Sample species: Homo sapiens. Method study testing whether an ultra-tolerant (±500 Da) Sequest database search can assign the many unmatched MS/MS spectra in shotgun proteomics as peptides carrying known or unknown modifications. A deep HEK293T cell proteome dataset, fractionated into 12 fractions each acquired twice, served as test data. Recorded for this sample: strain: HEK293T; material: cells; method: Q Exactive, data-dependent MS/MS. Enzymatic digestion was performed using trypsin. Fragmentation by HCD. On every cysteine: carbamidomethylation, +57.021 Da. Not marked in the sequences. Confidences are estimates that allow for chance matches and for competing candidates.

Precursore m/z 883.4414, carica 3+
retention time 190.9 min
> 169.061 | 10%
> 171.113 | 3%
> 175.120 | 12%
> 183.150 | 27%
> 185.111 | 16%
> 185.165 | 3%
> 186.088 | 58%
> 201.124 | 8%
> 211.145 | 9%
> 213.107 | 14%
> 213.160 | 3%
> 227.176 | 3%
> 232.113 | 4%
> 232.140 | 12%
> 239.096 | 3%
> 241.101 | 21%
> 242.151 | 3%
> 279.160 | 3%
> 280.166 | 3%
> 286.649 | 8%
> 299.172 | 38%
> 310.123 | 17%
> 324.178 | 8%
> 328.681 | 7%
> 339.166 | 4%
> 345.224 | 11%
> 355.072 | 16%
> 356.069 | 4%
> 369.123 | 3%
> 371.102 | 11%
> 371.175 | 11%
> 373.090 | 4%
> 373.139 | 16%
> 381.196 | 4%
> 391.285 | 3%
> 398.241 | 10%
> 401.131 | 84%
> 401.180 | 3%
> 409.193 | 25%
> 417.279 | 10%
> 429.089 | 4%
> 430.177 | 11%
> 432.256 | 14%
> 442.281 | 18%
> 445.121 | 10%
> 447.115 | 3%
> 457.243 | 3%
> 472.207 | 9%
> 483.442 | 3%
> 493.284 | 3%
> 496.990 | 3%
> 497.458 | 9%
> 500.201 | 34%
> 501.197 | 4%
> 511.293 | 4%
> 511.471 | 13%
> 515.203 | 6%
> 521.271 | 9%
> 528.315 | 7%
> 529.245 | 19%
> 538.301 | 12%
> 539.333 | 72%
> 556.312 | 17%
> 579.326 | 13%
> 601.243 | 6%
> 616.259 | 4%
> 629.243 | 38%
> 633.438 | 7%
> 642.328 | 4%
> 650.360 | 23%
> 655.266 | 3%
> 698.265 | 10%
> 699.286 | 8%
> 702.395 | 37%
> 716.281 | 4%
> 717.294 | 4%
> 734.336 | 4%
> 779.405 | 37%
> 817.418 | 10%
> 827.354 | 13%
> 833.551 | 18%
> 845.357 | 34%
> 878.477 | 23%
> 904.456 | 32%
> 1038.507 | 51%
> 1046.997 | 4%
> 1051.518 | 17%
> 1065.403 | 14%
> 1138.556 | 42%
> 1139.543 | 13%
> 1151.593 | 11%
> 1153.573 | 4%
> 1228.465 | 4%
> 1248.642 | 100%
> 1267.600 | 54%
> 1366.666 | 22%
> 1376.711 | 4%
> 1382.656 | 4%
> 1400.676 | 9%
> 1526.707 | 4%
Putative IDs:
* GQIVGTPGSSGETTQPICVEAFSGLR [0.98]
Elemental formula: C112H182N32O40S; Calculated mass: 2647.2912 Da; Error: +4.2 ppm; Explained intensity: 32%; Cleavages seen: 15 of 25; Protein match: Protein MCM10 homolog (MCM10, Q7L590); Species: Homo sapiens; Observed mass: 2647.302 Da; Order not fixed by the main ion series: G1-Q2, G5-T6, P7-T14, G24-L25
Assignments: 169.061: b2-NH3+; 175.120: y1+; 186.088: b2+; 299.172: b3+; 345.224: y3+; 371.175: int. PIC; 381.196: y7-H2O++; 398.241: b4+; 432.256: y4+; 528.315: a6+; 538.301: b6-H2O+; 556.312: b6+; 579.326: y5+; 650.360: y6+; 779.405: y7+; 878.477: y8+; 1038.507: y9+; 1046.997: y20++; 1151.593: y10+; 1248.642: y11+; 1376.711: y12+; 1382.656: b15-H2O+; 1400.676: b15+